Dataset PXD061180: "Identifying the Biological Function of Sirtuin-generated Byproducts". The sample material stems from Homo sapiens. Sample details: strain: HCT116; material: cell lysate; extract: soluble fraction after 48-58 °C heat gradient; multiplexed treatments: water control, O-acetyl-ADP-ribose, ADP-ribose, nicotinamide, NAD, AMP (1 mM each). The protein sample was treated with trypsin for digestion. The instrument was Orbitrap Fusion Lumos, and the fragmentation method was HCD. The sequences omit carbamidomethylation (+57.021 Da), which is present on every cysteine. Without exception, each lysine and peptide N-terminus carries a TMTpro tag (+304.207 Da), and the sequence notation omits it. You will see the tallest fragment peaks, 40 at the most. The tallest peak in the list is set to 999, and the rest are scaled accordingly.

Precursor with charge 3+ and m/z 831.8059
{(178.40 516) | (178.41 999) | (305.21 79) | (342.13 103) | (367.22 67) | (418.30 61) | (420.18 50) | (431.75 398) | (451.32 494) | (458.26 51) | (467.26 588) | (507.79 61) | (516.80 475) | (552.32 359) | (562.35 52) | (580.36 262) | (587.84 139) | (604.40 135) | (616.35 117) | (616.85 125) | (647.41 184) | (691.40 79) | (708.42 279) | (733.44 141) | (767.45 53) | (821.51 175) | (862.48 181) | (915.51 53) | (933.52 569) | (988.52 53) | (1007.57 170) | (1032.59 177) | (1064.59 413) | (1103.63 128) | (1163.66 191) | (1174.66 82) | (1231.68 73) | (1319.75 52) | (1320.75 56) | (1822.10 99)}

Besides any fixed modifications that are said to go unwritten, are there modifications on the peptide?
No modifications to list.

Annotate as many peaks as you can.
451.32 y1, 580.36 y2, 708.42 y3, 821.51 y4, 1007.57 y6, 1064.59 y7, 1163.66 y8, 1319.75 y10, 418.30 b1, 604.40 b3, 733.44 b4, 862.48 b5, 933.52 b6, 1032.59 b7, 1103.63 b8, 1174.66 b9, 1231.68 b10, 562.35 y2-H2O, 691.40 y3-NH3, 467.26 y5-NH3++, 915.51 b6-H2O, 305.21 intact tag, 1320.75 y10 isotope

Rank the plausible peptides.
LSVEEAVAAGVVGGEIQEK
Assignment confidence: high
Other contenders: none

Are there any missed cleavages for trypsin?
It has none.

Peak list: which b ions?
b1, b3, b4, b5, b6, b7, b8, b9 and b10.

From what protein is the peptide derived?
Epiplakin (EPPK1, P58107), residues 2281 to 2299.

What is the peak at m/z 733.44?
m/z 733.44 is identified as b4, representing the first 4 residues (LSVE), charge 1+.